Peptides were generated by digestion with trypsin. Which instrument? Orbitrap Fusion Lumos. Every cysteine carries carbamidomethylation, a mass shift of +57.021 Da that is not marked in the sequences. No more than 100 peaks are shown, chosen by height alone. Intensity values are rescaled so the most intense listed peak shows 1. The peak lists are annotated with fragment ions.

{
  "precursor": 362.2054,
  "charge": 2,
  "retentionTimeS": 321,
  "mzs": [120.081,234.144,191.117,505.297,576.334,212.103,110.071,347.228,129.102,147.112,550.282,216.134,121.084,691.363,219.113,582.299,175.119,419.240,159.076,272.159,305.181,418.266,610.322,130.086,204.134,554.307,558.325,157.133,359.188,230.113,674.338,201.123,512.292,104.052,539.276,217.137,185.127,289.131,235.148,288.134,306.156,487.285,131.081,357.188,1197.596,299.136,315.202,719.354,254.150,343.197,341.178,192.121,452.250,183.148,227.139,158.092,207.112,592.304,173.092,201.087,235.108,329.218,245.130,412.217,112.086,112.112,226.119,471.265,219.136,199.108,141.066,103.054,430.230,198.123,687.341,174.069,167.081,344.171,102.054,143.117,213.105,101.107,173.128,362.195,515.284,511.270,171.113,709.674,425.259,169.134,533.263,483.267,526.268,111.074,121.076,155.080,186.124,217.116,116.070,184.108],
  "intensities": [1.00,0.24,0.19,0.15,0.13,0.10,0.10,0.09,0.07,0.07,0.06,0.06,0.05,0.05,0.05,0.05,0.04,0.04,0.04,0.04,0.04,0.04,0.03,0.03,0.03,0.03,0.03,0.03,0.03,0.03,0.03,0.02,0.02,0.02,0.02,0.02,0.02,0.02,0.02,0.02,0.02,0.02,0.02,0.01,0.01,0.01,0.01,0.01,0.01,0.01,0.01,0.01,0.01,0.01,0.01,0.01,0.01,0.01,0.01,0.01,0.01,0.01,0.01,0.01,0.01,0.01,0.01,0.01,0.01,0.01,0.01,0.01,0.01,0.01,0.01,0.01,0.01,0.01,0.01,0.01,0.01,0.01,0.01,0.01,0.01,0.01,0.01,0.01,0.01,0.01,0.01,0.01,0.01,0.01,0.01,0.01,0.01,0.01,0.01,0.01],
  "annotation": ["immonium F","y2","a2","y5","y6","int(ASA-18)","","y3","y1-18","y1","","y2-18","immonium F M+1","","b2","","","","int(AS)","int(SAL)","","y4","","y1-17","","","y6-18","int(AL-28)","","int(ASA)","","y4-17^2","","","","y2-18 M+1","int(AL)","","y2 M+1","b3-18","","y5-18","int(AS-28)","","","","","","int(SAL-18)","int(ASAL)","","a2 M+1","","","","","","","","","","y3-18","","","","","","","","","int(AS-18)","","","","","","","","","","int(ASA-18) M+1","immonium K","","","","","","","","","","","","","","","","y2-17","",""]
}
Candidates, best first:
1) FASALSK | 0.98
Modifications: none; Chemical formula: C33H54N8O10; Calculated mass: 722.3963 Da; Precursor mass error: -0.1 ppm; Intensity explained: 72%; Bond coverage: 6 of 6; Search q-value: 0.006